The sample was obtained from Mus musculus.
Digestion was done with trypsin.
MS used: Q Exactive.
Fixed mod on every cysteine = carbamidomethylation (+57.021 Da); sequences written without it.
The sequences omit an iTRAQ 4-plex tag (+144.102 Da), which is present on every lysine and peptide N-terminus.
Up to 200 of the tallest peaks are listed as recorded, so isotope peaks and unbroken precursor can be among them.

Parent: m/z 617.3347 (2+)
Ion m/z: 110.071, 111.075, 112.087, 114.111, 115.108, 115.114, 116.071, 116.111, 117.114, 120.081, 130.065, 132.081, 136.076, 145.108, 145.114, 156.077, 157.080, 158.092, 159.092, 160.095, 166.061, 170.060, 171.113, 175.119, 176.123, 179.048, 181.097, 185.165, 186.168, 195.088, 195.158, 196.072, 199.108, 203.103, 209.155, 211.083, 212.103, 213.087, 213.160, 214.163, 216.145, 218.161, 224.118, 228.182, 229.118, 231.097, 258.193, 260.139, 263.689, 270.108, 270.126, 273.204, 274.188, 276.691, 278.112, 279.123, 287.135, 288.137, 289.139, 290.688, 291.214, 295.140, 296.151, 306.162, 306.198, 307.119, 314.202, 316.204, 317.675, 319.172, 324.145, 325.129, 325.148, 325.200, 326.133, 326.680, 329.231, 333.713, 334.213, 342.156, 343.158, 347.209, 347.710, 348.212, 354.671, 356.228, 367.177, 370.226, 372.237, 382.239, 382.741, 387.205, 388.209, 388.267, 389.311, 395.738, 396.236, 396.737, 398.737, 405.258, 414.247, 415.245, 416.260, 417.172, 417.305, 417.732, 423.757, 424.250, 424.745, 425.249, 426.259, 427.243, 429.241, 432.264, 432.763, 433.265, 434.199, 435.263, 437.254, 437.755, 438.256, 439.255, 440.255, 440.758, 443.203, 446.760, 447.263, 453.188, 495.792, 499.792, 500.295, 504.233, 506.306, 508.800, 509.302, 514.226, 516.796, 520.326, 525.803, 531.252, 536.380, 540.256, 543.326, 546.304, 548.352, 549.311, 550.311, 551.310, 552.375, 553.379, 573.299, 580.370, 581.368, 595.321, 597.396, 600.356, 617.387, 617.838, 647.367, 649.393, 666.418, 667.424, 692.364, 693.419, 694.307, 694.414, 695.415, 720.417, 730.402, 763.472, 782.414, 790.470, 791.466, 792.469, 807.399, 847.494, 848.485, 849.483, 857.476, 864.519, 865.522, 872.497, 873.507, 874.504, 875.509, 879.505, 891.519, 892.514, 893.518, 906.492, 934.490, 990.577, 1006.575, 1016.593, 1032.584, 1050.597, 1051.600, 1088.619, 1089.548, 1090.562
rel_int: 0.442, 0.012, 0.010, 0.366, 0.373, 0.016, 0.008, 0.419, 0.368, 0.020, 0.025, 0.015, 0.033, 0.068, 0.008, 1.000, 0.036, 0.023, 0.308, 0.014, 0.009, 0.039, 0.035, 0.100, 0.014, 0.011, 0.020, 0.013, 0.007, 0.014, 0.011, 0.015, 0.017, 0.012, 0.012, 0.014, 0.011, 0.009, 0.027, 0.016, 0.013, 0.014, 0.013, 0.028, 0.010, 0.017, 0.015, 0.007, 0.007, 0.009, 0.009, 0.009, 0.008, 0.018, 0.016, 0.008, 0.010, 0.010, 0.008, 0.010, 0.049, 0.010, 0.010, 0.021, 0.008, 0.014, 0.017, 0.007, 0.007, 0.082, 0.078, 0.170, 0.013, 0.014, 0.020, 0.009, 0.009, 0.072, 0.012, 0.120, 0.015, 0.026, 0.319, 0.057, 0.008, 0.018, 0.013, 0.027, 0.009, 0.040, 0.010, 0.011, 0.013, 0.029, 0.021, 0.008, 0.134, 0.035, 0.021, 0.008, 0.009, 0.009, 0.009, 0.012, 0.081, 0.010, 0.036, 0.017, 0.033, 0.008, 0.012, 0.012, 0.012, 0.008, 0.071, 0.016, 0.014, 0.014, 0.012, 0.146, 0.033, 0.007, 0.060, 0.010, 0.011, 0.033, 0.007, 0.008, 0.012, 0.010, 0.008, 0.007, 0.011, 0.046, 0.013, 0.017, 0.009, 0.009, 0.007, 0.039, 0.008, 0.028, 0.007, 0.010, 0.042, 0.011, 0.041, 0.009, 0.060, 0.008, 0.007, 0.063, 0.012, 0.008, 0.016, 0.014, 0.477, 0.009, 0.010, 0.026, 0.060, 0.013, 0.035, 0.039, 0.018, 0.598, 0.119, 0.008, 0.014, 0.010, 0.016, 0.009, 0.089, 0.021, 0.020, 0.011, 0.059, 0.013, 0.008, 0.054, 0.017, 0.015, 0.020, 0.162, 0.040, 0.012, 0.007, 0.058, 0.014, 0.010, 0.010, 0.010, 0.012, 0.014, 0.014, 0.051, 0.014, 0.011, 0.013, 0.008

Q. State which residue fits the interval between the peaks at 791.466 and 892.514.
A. The residue mass of threonine (T) is 101.048, which matches the gap of 101.048.

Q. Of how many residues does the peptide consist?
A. 7 residues long.

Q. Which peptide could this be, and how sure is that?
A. KYNPTWH, probability 0.95

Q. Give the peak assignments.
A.
m/z 110.071: imm. H
m/z 111.075: imm. H M+1
m/z 114.111: reporter
m/z 115.108: reporter
m/z 115.114: reporter
m/z 116.111: reporter
m/z 117.114: reporter
m/z 136.076: imm. Y
m/z 145.108: whole tag
m/z 156.077: y1
m/z 157.080: y1 M+1
m/z 159.092: imm. W
m/z 160.095: imm. W M+1
m/z 171.113: internal PT-CO
m/z 181.097: internal PT-H2O
m/z 199.108: internal PT
m/z 212.103: internal NP
m/z 260.139: internal TW-CO
m/z 270.126: internal TW-H2O
m/z 278.112: internal YN
m/z 288.137: internal TW
m/z 324.145: y2-H2O
m/z 325.148: y2-H2O M+1
m/z 342.156: y2
m/z 343.158: y2 M+1
m/z 389.311: a1
m/z 396.236: b4++
m/z 396.737: b4++ M+1
m/z 417.305: b1
m/z 437.755: b5-H2O++
m/z 438.256: b5-H2O++ M+1
m/z 443.203: y3
m/z 446.760: b5++
m/z 447.263: b5++ M+1
m/z 540.256: y4
m/z 552.375: a2
m/z 553.379: a2 M+1
m/z 580.370: b2
m/z 581.368: b2 M+1
m/z 666.418: a3
m/z 667.424: a3 M+1
m/z 694.414: b3
m/z 695.415: b3 M+1
m/z 763.472: a4
m/z 791.466: b4
m/z 792.469: b4 M+1
m/z 864.519: a5
m/z 865.522: a5 M+1
m/z 874.504: b5-H2O
m/z 875.509: b5-H2O M+1
m/z 892.514: b5
m/z 893.518: b5 M+1

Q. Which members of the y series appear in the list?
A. y1, y2, y3 and y4.